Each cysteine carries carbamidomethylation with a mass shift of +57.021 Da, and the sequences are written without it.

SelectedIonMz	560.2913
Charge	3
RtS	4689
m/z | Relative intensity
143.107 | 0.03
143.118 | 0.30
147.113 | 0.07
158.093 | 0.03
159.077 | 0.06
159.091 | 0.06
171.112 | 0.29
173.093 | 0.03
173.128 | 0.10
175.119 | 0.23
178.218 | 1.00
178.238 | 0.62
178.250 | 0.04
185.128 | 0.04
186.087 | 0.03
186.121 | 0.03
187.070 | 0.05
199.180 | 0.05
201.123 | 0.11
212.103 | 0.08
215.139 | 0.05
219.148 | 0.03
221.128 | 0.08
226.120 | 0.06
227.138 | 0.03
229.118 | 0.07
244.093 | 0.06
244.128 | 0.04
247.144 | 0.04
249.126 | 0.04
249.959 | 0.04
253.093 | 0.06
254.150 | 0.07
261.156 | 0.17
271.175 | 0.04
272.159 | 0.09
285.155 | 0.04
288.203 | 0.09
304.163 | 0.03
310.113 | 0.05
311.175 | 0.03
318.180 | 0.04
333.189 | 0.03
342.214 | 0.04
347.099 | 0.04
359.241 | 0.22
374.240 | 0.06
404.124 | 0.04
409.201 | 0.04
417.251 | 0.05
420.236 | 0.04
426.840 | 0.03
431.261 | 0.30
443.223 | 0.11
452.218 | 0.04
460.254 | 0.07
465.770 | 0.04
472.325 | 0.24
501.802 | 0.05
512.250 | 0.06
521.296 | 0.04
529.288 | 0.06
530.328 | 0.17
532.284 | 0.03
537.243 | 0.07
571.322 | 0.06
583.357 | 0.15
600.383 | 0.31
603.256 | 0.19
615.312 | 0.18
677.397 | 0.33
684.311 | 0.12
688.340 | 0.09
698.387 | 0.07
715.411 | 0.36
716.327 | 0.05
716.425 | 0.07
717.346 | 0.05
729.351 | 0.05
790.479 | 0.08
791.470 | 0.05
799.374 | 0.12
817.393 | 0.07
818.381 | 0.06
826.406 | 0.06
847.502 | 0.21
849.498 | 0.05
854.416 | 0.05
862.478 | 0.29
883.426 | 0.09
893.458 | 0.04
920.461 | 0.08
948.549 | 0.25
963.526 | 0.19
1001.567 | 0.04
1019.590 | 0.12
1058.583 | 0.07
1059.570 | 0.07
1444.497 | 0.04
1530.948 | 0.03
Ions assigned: [(715.411, "y6"), (600.383, "y5"), (862.478, "y7"), (472.325, "y4"), (175.119, "y1"), (359.241, "y3"), (963.526, "y8"), (603.256, "b6"), (583.357, "y5-NH3"), (799.374, "b8-H2O"), (443.223, "b5"), (288.203, "y2"), (817.393, "b8"), (698.387, "y6-NH3"), (244.093, "int GGE"), (271.175, "y2-NH3"), (342.214, "y3-NH3"), (404.124, "int GGEC"), (409.201, "b8^2+"), (158.093, "y1-NH3"), (186.087, "int AGG")]
Proposed peptide: KAGGECLTFDQLALR
Probability: 99%
Modifications: only the fixed ones; Elemental formula: C72H119N21O23S; Calculated monoisotopic mass: 1677.8508 Da; Precursor mass error: +0.7 ppm; Share of listed intensity explained: 28%; Backbone bonds with an ion: 10 of 14; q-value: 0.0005; Cleavage: one end was not made by the enzyme

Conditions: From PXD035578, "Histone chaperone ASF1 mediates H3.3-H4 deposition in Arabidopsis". Species: Arabidopsis thaliana. The sample: strain: Col-0; method: IP-MS, 140 min gradient, Orbitrap. Cleavage enzyme: trypsin. Tandem mass spectra were obtained by HCD.